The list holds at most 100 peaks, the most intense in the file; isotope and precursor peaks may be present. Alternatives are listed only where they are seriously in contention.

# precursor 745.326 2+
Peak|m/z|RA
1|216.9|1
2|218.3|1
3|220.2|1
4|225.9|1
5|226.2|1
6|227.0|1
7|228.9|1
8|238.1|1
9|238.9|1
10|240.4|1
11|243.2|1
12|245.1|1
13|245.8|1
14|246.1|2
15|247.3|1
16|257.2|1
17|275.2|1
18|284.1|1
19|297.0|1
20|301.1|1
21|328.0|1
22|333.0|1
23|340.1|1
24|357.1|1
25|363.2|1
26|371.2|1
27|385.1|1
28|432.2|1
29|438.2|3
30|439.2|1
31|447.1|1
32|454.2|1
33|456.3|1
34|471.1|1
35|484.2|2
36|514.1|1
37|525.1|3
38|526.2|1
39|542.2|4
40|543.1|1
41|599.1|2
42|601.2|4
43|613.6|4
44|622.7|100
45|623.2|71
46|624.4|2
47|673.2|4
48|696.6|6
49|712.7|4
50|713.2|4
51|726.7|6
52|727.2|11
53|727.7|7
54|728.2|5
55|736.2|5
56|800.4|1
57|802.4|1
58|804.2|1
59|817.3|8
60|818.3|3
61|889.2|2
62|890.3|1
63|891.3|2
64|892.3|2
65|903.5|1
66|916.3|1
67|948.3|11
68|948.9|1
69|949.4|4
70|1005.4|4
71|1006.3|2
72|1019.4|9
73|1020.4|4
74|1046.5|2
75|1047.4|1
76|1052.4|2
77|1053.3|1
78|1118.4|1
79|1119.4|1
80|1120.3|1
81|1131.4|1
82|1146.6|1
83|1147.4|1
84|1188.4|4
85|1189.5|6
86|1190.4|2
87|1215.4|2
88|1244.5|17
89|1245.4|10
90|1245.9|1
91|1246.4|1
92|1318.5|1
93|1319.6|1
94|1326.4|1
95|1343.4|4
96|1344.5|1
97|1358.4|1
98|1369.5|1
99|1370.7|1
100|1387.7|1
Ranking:
* MNPQAMTDYYQK | very high, 99%
Mods: none
Chemical formula: C64H96N16O21S2
Theoretical neutral mass: 1488.6377 Da
Matched intensity: 51%
Backbone bonds with an ion: 8 of 11
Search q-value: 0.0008
Protein: Nuclear polyadenylated RNA-binding protein 4 (HRP1, Q99383)
Taxon: Saccharomyces cerevisiae
Termini: one end was not made by the enzyme
Order taken from the database: M1-N2, P3-Q4, T7-D8
Fragment ions:
438.2  y3
601.2  y4
817.3  y6
948.3  y7
1019.4  y8
1244.5  y10
622.7  y10++
542.2  b5
673.2  b6
889.2  b8
1052.4  b9
1215.4  b10
1343.4  b11
525.1  b5-NH3
736.2  parent-H2O++
526.2  b5-NH3 13C
543.1  b5 13C
818.3  y6 13C
890.3  b8 13C
1020.4  y8 13C
1053.3  b9 13C
1245.4  y10 13C
1344.5  b11 13C

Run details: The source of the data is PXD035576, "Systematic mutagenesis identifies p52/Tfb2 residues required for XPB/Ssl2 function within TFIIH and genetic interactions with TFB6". organism=Saccharomyces cerevisiae. Conditions of this sample: material: Rad3-protein A immunoprecipitate (TFIIH) from whole-cell extract; medium: CSM minus leucine; extract: IgG pull-down, TEV elution, trypsin digest. The protein sample was treated with trypsin for digestion. The spectra were recorded on Orbitrap Eclipse. Fragment m/z values are accurate only to about 0.5.